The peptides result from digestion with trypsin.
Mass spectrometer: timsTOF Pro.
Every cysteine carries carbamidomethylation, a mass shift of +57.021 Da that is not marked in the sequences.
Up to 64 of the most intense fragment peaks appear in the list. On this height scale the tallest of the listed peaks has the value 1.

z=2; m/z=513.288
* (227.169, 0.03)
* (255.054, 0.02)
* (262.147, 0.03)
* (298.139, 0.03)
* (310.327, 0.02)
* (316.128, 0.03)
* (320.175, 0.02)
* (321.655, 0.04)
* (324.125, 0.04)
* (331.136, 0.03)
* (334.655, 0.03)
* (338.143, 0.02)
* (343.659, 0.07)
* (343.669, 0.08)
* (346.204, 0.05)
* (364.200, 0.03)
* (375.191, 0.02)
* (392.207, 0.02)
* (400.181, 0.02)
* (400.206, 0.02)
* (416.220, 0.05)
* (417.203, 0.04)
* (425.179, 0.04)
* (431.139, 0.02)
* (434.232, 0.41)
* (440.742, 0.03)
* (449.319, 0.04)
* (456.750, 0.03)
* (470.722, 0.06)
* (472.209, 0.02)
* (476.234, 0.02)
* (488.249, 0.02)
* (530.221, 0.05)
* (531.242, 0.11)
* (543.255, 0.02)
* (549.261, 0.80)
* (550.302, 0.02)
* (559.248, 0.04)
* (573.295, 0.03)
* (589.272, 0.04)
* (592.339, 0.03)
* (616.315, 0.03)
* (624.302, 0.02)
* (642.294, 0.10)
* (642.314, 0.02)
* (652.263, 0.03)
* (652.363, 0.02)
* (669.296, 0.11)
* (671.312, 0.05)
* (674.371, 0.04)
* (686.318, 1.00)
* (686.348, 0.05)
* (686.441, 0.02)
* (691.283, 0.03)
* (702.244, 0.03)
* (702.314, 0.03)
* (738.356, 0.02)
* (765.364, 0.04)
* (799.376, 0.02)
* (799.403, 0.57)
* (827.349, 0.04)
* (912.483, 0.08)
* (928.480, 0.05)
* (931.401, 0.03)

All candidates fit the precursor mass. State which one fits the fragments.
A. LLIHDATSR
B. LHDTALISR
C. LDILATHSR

A; LLIHDATSR.

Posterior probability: 99%
Ion assignments:
y2: 262.147
y6-18^2: 334.655
y6^2: 343.669
y7^2: 400.206
y4-18: 416.220
y4-17: 417.203
int. HDAT: 425.179
y4: 434.232
y8^2: 456.750
y5-18: 531.242
y5: 549.261
b5: 592.339
y6-17: 669.296
y6: 686.318
y7: 799.403
y8: 912.483